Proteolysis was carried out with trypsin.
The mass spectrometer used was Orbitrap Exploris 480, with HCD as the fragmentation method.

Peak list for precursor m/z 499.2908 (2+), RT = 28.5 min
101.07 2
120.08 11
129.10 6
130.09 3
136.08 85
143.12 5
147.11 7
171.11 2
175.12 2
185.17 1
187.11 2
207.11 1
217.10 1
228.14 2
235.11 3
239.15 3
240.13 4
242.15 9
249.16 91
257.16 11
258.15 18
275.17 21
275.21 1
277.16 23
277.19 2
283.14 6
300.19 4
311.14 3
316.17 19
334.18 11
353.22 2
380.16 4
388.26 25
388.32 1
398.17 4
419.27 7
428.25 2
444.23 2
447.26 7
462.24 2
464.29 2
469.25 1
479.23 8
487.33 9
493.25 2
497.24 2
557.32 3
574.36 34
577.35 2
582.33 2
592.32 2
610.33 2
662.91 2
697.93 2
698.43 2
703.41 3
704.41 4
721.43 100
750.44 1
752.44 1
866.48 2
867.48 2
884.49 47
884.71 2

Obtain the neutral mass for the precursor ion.
996.567 Da [(m/z − 1.00728) × 2].

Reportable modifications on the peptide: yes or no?
No.

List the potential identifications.
IYFSVIQK (high)

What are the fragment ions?
101.07 = immonium Q, 120.08 = immonium F, 129.10 = y(1)-H2O, 130.09 = y(1)-NH3, 136.08 = immonium Y, 147.11 = y(1), 187.11 = int SV, 207.11 = int FS-CO, 217.10 = int FS-H2O, 235.11 = int FS, 242.15 = int IQ, 249.16 = a(2), 257.16 = y(2)-H2O, 258.15 = y(2)-NH3, 275.17 = y(2), 277.16 = b(2), 283.14 = int YF-CO, 300.19 = int SVI, 311.14 = int YF, 316.17 = int FSV-H2O, 334.18 = int FSV, 380.16 = int YFS-H2O, 388.26 = y(3), 398.17 = int YFS, 428.25 = int SVIQ, 447.26 = int FSVI, 487.33 = y(4), 493.25 = b(4)-H2O, 497.24 = int YFSV, 574.36 = y(5), 582.33 = a(5), 592.32 = b(5)-H2O, 610.33 = b(5), 703.41 = y(6)-H2O, 704.41 = y(6)-NH3, 721.43 = y(6), 866.48 = y(7)-H2O, 867.48 = y(7)-H2O isotope, 884.49 = y(7)

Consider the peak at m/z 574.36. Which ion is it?
The m/z 574.36 peak is y(5), meaning the last 5 residues (SVIQK), charge 1+.

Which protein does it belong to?
CTP synthase (pyrG, A0A4P6HL46, Solidesulfovibrio carbinolicus), residues 95 to 102.

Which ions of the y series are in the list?
y1, y2, y3, y4, y5, y6 and y7.

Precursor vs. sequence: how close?
The theoretical value, m/z 499.2895, yields a relative error of +2.6 ppm.